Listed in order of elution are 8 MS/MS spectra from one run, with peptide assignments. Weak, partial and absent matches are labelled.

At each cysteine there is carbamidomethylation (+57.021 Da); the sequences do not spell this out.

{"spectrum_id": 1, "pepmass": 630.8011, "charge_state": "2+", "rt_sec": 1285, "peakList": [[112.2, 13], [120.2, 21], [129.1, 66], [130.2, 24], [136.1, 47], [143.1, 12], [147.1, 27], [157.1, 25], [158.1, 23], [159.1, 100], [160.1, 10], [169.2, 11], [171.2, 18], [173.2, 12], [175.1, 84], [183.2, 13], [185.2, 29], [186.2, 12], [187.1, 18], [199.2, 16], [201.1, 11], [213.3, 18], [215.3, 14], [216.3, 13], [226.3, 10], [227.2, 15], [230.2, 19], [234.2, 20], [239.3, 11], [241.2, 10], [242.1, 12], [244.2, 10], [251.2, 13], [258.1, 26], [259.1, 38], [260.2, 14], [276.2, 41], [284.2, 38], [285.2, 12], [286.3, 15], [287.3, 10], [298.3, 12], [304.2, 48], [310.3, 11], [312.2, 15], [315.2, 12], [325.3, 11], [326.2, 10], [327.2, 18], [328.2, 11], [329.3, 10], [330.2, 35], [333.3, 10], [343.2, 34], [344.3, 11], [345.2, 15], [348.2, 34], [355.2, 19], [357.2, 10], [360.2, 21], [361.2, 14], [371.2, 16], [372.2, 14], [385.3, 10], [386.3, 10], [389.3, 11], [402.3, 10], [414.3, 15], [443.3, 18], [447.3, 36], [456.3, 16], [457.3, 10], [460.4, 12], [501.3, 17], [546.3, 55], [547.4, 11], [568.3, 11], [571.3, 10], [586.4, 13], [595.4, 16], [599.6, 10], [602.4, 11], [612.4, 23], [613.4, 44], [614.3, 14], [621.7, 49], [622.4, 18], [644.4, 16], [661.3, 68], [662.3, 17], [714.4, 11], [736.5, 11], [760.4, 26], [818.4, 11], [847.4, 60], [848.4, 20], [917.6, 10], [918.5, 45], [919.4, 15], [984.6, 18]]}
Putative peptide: GVWASVN(deam)GEGQR
Est. probability: 95%
Annotation:
a2	129.1
b2	157.1
imm. W	159.1
y1	175.1
a3	315.2
b3	343.2
y3	360.2
b4	414.3
b5	501.3
y5	546.3
y5 iso1	547.4
parent-H2O++	621.7
y6	661.3
y6 iso1	662.3
y7	760.4
y8	847.4
y8 iso1	848.4
y9	918.5
y9 iso1	919.4

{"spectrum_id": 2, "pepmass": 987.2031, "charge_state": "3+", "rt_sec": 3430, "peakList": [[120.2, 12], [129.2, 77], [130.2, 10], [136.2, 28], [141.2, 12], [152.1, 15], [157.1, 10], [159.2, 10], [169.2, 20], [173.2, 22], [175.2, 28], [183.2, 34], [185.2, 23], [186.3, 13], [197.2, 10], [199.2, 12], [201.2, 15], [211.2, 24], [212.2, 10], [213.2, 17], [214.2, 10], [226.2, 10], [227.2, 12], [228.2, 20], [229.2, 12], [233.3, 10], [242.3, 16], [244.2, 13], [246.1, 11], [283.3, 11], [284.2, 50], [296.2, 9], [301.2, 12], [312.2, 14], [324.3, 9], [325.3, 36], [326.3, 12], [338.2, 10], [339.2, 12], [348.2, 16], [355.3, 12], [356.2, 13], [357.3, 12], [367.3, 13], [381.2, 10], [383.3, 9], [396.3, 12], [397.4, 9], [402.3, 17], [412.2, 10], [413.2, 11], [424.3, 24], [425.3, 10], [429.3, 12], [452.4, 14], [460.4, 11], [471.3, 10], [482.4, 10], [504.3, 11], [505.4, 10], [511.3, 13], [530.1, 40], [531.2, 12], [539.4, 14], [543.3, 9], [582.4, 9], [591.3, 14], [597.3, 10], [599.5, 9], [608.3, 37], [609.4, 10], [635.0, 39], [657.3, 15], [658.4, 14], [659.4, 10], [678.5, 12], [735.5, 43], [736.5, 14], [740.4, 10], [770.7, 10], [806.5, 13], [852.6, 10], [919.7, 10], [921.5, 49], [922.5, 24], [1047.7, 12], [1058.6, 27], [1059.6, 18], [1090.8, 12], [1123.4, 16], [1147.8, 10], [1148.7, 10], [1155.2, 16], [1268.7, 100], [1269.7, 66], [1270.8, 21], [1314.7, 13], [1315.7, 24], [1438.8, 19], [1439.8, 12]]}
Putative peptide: LKPLNVNGQQVETVGIPIHWGFEGVAR at M+1
Est. probability: 55%
Also possible: LKPLNVN(deam)GQQVETVGIPIHWGFEGVAR (20%); LKPLN(deam)VNGQQVETVGIPIHWGFEGVAR (10%)
Annotation (top candidate):
imm. F	120.2
y1-H2O	157.1
imm. W	159.2
y3++	173.2
y1	175.2
y2-H2O	228.2
b2	242.3
y2	246.1
b5++	284.2
b3	339.2
y4	402.3
b4	452.4
y9++	530.1
y11++	635.0
y6	678.5
y7	735.5
y7 iso1	736.5
y8	921.5
y8 iso1	922.5
y9	1058.6
y9 iso1	1059.6
y20++	1090.8
y21++	1147.8
y11	1268.7
y11 iso1	1269.7
y13	1438.8
y13 iso1	1439.8

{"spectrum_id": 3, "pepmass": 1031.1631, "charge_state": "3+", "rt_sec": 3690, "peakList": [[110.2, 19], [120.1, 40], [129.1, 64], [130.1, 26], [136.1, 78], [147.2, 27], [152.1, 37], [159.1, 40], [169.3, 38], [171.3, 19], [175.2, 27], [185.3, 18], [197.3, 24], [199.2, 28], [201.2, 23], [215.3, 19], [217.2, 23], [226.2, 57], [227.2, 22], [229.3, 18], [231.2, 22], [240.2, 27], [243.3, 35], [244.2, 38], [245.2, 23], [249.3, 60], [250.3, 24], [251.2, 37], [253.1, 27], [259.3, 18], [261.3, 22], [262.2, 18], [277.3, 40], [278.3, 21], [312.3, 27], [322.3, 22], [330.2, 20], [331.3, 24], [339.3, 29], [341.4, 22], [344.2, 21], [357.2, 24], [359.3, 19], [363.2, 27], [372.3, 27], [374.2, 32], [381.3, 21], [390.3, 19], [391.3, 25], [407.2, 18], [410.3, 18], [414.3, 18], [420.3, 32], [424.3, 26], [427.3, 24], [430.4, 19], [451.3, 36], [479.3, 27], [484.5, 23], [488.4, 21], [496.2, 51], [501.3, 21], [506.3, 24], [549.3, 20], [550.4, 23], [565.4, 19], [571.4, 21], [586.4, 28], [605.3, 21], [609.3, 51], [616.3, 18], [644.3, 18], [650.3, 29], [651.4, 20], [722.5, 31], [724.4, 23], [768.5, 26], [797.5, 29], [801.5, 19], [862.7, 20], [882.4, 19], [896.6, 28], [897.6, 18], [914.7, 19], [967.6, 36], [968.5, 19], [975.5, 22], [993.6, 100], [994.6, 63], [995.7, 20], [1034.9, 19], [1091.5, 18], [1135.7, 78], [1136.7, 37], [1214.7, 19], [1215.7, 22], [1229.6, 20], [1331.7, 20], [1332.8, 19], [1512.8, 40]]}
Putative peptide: NEHDLICSWVFDKDPQIPVFTEGTDK at M+1
Est. probability: 98%
Annotation:
imm. H	110.2
imm. F	120.1
y1-H2O	129.1
y1	147.2
imm. W	159.1
b2-H2O	226.2
b2	244.2
y2	262.2
y3 or b3-H2O	363.2
b3	381.3
y4	420.3
b4	496.2
y5	549.3
b5	609.3
y6	650.3
b6	722.5
y7	797.5
b7	882.4
y8	896.6
y8 iso1	897.6
y9	993.6
y9 iso1	994.6
y12	1331.7
y12 iso1	1332.8

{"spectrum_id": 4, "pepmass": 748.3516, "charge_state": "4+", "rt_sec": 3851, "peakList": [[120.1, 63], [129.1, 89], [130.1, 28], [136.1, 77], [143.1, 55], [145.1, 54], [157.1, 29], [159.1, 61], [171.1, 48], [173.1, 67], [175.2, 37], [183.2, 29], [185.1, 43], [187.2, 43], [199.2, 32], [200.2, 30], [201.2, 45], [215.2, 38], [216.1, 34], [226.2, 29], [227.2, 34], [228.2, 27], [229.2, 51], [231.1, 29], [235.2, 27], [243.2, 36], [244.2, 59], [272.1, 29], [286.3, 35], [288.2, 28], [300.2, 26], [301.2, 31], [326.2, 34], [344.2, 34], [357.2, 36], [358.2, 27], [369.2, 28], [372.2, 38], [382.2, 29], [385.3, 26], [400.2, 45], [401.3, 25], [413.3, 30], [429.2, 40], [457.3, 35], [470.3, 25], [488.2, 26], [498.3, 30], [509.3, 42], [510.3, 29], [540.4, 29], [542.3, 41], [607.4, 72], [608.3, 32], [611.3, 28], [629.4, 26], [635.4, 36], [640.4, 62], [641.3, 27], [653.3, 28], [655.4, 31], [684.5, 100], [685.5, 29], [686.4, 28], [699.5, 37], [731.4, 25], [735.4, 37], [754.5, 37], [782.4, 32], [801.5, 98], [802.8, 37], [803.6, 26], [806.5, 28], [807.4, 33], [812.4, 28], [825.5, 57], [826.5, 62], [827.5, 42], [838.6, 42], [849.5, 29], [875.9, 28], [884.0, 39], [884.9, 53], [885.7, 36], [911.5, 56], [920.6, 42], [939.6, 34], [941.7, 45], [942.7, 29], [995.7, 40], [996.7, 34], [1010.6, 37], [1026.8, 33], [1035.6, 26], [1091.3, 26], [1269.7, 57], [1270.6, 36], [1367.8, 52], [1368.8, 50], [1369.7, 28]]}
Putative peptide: TALTELYGMEN(deam)PSSQPMAELWMGAHPK
Est. probability: 50%
Also possible: TALTELYGMENPSSQPMAELWMGAHPK at M+1 (45%); TALTELYGMENPSSQ(deam)PMAELWMGAHPK (5%)
Annotation (top candidate):
imm. Y	136.1
a2	145.1
imm. W	159.1
b2	173.1
y2-H2O	226.2
y2	244.2
b3	286.3
b4-H2O	369.2
y8++	470.3
a5	488.2
y5	509.3
b6-H2O	611.3
b6	629.4
y6	640.4
y6 iso1	641.3
b15++	812.4
y7	826.5
y7 iso1	827.5
b8	849.5
y16++	884.0
y8	939.6
y17++	941.7
b19++	1026.8
y12	1367.8
y12 iso1	1368.8

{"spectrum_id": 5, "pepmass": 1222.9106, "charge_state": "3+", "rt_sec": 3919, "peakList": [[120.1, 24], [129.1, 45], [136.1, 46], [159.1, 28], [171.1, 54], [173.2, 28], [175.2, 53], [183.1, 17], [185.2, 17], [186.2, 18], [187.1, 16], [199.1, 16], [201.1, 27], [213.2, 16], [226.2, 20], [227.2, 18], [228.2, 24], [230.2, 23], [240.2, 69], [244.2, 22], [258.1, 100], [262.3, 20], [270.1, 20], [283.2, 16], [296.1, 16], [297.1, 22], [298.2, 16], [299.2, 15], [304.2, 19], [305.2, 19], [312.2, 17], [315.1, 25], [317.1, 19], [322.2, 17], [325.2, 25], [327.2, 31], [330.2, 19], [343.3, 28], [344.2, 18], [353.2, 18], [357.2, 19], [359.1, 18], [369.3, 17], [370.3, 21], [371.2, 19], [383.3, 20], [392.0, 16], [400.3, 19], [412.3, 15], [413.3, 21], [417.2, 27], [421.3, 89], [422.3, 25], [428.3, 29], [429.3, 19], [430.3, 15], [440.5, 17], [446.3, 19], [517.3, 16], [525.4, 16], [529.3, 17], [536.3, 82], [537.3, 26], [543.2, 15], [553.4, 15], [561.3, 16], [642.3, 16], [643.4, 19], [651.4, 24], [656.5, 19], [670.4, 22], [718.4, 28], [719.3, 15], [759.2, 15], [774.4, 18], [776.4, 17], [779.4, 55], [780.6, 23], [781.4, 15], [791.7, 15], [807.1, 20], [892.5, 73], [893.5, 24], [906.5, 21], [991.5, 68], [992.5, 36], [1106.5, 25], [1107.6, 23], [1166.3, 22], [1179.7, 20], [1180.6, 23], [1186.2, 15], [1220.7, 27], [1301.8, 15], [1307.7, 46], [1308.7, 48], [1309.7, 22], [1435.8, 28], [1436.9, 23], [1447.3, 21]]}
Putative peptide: IGSLGMDVYENERDLFFEDKSNDVIQDDVFR at M+1
Est. probability: 75%
Also possible: IGSLGMDVYEN(deam)ERDLFFEDKSNDVIQDDVFR (5%)
Annotation (top candidate):
imm. F	120.1
imm. Y	136.1
b2	171.1
y1	175.2
a3	230.2
b3-H2O	240.2
b3	258.1
y2	322.2
a4	343.3
a5	400.3
y3	421.3
y3 iso1	422.3
b5	428.3
y4	536.3
y4 iso1	537.3
y5	651.4
y12++	718.4
y6	779.4
y6 iso1	780.6
y7	892.5
y7 iso1	893.5
y8	991.5
y8 iso1	992.5
y9	1106.5
y19++ or b11	1179.7
y10	1220.7
y11	1307.7
b12	1308.7
b12 iso1	1309.7
y12	1435.8
y12 iso1	1436.9
y23++	1447.3

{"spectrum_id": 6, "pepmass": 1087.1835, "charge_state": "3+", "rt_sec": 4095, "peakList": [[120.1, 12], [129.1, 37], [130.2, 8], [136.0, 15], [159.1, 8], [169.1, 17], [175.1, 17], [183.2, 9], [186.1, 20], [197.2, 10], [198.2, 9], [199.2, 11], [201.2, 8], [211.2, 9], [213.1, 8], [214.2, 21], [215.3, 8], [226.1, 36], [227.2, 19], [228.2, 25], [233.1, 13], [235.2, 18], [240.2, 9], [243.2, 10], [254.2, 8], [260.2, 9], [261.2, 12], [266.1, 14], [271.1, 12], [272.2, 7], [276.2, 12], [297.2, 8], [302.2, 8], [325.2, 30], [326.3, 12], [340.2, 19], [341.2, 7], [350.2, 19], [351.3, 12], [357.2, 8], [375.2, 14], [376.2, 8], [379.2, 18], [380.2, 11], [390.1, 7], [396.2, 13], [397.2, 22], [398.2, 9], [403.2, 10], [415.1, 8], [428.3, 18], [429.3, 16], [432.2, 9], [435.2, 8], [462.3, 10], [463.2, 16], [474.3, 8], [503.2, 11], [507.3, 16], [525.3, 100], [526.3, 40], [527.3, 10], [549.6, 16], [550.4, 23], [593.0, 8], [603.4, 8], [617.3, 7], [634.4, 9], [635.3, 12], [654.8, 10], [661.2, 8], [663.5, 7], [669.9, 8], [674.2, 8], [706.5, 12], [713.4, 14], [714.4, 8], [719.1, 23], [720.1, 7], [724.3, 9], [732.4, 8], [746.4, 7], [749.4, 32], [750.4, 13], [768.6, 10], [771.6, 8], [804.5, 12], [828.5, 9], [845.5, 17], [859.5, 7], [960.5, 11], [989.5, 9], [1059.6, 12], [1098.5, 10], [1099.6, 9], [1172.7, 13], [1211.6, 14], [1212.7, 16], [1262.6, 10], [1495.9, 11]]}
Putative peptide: KFVCVDPHDIPQ(deam)VAFIDADMMDGMPPALK at M+1
Est. probability: 85%
Also possible: KFVCVDPHDIPQVAFIDADMMDGMPPALK at M+2 (5%)
Annotation (top candidate):
imm. F	120.1
y1-H2O	129.1
y2-NH3	243.2
y2	260.2
b2	276.2
b3-H2O or y7++	357.2
b3 or b6++	375.2
y4	428.3
y5-H2O or a4	507.3
y5	525.3
y5 iso1	526.3
y11++	603.4
b5-NH3	617.3
b5	634.4
b11++	654.8
y7	713.4
y7 iso1	714.4
b6-NH3	732.4
b6	749.4
b6 iso1	750.4
b14++	804.5
y8	828.5
b9	1098.5
b9 iso1	1099.6
b10	1211.6

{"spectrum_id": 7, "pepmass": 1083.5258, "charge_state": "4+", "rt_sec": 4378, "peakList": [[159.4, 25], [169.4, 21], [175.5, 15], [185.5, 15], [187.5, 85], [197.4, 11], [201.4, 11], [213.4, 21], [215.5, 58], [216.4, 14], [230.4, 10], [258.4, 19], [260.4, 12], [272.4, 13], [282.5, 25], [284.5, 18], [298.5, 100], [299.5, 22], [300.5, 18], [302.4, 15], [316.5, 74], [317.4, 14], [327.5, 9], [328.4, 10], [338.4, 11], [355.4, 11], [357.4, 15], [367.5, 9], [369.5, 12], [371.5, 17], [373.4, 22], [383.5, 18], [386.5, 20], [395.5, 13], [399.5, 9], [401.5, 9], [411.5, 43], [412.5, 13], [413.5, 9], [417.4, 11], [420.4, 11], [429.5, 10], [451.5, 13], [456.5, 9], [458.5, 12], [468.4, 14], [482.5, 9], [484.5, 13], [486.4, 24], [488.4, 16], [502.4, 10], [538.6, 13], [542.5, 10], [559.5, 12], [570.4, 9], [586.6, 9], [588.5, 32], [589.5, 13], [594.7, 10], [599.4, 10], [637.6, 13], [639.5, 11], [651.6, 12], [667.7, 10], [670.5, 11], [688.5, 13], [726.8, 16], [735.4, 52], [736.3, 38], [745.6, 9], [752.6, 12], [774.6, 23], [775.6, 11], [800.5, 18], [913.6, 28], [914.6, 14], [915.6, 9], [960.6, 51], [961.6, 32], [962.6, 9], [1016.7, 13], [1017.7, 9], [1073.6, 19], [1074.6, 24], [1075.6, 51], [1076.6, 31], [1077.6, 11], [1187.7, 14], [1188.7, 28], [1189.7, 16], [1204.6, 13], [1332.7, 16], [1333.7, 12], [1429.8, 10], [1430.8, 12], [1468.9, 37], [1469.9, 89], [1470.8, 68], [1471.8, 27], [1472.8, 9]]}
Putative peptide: TLTIPCKSDPDLCMQLDAWDAETSIPALLN(deam)GEHSVLYR
Est. probability: 85%
Annotation:
b3	316.5
y2	338.4
b4	429.5
y3 or b8++	451.5
y9++	538.6
y5	637.6
y11++	651.6
y6	774.6
y6 iso1	775.6
y8	960.6
y8 iso1	961.6
b9	1016.7
b9 iso1	1017.7
y9	1075.6
y9 iso1	1076.6
y10	1188.7
y10 iso1	1189.7
y13	1469.9
y13 iso1	1470.8

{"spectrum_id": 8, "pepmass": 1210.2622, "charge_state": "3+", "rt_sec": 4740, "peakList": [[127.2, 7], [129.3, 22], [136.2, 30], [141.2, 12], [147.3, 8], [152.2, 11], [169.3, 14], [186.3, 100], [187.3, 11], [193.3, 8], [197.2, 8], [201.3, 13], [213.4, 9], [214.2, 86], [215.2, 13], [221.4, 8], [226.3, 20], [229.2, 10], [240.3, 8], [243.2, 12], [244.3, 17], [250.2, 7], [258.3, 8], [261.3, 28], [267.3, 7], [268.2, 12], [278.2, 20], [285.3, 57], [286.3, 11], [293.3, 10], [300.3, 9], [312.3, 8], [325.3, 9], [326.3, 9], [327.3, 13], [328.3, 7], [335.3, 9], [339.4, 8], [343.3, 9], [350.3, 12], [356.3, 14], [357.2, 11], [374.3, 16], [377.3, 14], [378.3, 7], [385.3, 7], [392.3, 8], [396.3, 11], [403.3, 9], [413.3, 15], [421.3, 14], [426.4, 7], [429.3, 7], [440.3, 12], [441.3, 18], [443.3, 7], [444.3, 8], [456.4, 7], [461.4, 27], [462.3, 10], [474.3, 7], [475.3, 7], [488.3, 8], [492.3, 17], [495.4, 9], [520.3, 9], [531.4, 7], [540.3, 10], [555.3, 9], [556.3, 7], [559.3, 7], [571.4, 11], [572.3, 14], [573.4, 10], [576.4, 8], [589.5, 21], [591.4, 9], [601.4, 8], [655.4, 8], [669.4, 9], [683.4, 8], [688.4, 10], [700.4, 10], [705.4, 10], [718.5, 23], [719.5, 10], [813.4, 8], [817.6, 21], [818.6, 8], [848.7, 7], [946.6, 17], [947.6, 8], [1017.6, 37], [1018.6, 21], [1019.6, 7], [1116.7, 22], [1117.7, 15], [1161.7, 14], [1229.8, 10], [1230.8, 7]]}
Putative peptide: NVAAGYEVYNYVDKPDLNMNQLVAEVEQSLNK at M+1
Est. probability: 85%
Also possible: NVAAGYEVYNYVDKPDLN(deam)MNQLVAEVEQSLNK (5%)
Annotation (top candidate):
imm. Y	136.2
y1	147.3
a2	186.3
b2-NH3	197.2
b2	214.2
y2-H2O	243.2
y2-NH3	244.3
y2	261.3
b3-H2O	267.3
b3-NH3	268.2
b3	285.3
b4-NH3	339.4
b4	356.3
y3	374.3
a5	385.3
b5-NH3	396.3
b5	413.3
y4-H2O	443.3
y4-NH3	444.3
y4	461.4
y4 iso1	462.3
b6-NH3	559.3
b6	576.4
y5	589.5
b7-NH3	688.4
y6-H2O	700.4
b7	705.4
y6	718.5
y6 iso1	719.5
y7	817.6
y7 iso1	818.6
y8	946.6
y9	1017.6
y9 iso1	1018.6
y10	1116.7
y10 iso1	1117.7
y11	1229.8
y11 iso1	1230.8

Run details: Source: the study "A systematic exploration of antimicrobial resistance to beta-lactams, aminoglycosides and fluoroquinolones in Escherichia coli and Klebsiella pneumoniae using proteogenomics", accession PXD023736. Sample source (organism): Escherichia coli. Overnight Mueller-Hinton II broth cultures pelleted; lysis in deoxycholate buffer with heat and sonication, reduction, alkylation, acetone precipitation, trypsin digestion; nano-LC C18 90-min gradient, Orbitrap Fusion Lumos DDA, HCD with ion trap MS/MS. The sample: material: cell pellet; medium: Mueller-Hinton II broth; time: overnight culture. Proteins were digested with trypsin. Instrument = Orbitrap Fusion Lumos; fragmentation = HCD. Low-resolution MS/MS; allow 0.5 m/z on fragment masses.